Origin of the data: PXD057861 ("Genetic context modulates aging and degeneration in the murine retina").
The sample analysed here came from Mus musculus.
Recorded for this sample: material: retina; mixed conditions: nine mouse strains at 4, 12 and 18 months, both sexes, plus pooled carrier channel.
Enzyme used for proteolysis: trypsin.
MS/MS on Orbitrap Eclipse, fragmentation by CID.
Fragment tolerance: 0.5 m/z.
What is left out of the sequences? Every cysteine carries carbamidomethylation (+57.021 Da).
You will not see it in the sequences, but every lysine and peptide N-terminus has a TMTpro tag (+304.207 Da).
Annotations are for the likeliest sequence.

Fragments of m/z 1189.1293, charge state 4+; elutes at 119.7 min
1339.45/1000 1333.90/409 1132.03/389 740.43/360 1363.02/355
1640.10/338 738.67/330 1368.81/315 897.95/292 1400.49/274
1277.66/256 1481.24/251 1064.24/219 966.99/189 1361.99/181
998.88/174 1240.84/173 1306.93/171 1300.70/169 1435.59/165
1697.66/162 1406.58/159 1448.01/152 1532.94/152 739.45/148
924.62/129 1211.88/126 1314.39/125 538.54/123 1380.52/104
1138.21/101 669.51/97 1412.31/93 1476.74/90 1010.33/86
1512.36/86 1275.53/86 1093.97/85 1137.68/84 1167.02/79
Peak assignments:
  538.54 y2
  738.67 y4
  924.62 y6
  1361.99 y10
  897.95 y11++
  998.88 y13++
  1064.24 y14++
  1137.68 y15++
  1275.53 y17++
  669.51 b3
  740.43 b4
  1476.74 b11
  1010.33 b17++
  1167.02 b19++
  1240.84 b20++
  1314.39 b21++
  1132.03 b25+++
  1277.66 b29+++
ID: VQHAPPEMGPQPSAEASWQFFMSDKPLNLSVSLSK 90%
Precursor mass error: +0.3 ppm; Explained intensity: 40%; Backbone bonds with an ion: 14 of 34; Protein: S-arrestin (Sag, P20443); Residues: 178-212; Species: Mus musculus; Order not shown by the fragments: V1-H3, P5-Q11, P12-S17, S23-D24, P26-L29, S30-V31, S32-L33, S34-K35